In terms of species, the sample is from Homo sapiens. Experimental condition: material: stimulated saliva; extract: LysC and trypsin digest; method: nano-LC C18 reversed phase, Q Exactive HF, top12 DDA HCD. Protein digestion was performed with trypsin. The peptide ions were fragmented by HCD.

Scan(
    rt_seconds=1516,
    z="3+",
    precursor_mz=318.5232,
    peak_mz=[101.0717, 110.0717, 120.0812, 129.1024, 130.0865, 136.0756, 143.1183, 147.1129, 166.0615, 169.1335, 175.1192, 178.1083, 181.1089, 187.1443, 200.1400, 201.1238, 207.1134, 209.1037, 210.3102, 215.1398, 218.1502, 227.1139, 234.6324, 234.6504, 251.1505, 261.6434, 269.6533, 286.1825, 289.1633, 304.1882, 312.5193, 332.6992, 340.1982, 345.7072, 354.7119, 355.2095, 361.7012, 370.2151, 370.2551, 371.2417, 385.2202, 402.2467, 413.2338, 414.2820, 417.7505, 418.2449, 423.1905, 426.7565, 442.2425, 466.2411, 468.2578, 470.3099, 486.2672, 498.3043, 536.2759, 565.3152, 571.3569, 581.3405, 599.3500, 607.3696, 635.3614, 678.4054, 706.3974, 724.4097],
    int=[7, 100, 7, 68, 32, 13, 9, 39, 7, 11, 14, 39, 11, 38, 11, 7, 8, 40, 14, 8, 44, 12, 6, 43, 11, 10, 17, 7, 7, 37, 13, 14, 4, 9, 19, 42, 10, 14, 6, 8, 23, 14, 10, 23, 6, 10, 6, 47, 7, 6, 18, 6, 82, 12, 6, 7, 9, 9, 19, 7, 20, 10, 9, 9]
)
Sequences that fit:
1. TLRDLHAK | 99%
Mods: none
Formula: C41H72N14O12
Theoretical neutral mass: 952.5454 Da
Protein match: Envoplakin (EVPL, Q92817)
Residues: 1658-1665
Observed mass: 952.548 Da
Order not fixed by the main ion series: none
Marked peaks:
110.0717: immonium H
129.1024: y1-H2O
130.0865: y1-NH3
147.1129: y1
178.1083: y3++
181.1089: internal HA-CO
187.1443: a2
200.1400: y2-H2O
201.1238: y2-NH3
209.1037: internal HA
215.1398: b2
218.1502: y2
234.6324: b4-H2O++
234.6504: y4++
251.1505: internal LH
312.5193: precursor-H2O+++
355.2095: y3
361.7012: y6-NH3++
370.2151: y6++
371.2417: b3
385.2202: internal LRD
417.7505: y7-H2O++
418.2449: y7-NH3++
426.7565: y7++
468.2578: b4-H2O
486.2672: b4
498.3043: internal LRDL
565.3152: y5-H2O
571.3569: a5
581.3405: b5-H2O
599.3500: b5